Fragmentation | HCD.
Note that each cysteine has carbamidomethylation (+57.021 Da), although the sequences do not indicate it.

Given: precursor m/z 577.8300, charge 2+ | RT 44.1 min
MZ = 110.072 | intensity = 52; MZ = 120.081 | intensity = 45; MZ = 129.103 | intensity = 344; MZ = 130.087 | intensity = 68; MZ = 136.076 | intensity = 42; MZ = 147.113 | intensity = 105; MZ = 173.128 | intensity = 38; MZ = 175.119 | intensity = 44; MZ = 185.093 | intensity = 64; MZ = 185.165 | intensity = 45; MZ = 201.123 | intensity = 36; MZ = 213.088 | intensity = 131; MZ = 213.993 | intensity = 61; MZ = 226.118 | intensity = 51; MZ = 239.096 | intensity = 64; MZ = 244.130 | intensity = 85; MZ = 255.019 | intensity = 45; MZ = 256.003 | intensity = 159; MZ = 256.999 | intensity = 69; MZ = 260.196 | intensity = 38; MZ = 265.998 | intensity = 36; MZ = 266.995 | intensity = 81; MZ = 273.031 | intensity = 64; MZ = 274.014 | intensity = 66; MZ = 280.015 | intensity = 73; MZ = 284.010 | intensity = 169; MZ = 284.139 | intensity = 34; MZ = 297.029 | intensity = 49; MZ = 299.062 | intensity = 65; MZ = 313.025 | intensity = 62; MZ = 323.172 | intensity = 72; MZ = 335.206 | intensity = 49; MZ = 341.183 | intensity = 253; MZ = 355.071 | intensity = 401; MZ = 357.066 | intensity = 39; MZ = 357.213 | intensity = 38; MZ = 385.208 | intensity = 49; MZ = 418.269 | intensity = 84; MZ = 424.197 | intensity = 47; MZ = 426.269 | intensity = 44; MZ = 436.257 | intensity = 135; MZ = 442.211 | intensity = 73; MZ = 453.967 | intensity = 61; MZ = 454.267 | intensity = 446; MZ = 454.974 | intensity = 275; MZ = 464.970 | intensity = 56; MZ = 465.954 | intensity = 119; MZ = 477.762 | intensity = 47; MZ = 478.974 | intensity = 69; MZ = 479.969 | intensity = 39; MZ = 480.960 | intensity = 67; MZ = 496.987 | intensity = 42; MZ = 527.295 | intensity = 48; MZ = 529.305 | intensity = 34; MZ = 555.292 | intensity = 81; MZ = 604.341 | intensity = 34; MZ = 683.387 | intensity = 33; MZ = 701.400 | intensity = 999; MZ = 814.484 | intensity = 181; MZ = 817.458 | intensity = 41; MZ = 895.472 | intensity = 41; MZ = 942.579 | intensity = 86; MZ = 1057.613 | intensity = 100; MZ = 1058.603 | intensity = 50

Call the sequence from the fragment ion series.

For the precursor at m/z 577.8300 in charge state 2+, the neutral mass is 1153.645 Da.

For the y series, read from the C-terminus and start from water plus a proton (19.018):
y1 147.113: +128.095 = K
y2 260.196: +113.083 = L/I
y4 418.269: +158.073 = a gap that could be A + S, or G + T
y5 604.341: +186.072 = W
y6 701.400: +97.059 = P
y7 814.484: +113.084 = L/I
y8 942.579: +128.095 = K
y9 1057.613: +115.034 = D
Gap from the last y ion to MH+: 97.04 = P

b ladder (N-terminus first), start = proton (1.007):
b2 213.088: +212.081 = a gap that could be D + P
b3 341.183: +128.095 = K
b4 454.267: +113.084 = L/I
b ion 895.472: +441.205 = an open gap
Beyond the last b ion, up to the whole peptide (MH+, less water): 241.17 = a gap that could be K + L/I

These steps get as far as PDKLPW<gap 158.073>LK, leaving the gaps open. I and L are not distinguished.

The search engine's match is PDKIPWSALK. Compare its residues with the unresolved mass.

Gap 158.073 -> SA (158.069)
The whole peptide comes to 1153.650 Da, against 1153.645 measured.

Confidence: strong
What each peak is: 147.113 -> y1+ | 260.196 -> y2+ | 418.269 -> y4+ | 604.341 -> y5+ | 701.400 -> y6+ | 814.484 -> y7+ | 942.579 -> y8+ | 1057.613 -> y9+ | 529.305 -> y9++ | 213.088 -> b2+ | 341.183 -> b3+ | 454.267 -> b4+ | 895.472 -> b8+ | 129.103 -> y1-H2O+ | 130.087 -> y1-NH3+ | 683.387 -> y6-H2O+ | 323.172 -> b3-H2O+ | 436.257 -> b4-H2O+ | 185.093 -> a2+ | 426.269 -> a4+ | 244.130 -> int. DK | 284.139 -> int. PW | 357.213 -> int. DKI | 442.211 -> int. PWSA | 555.292 -> int. PWSAL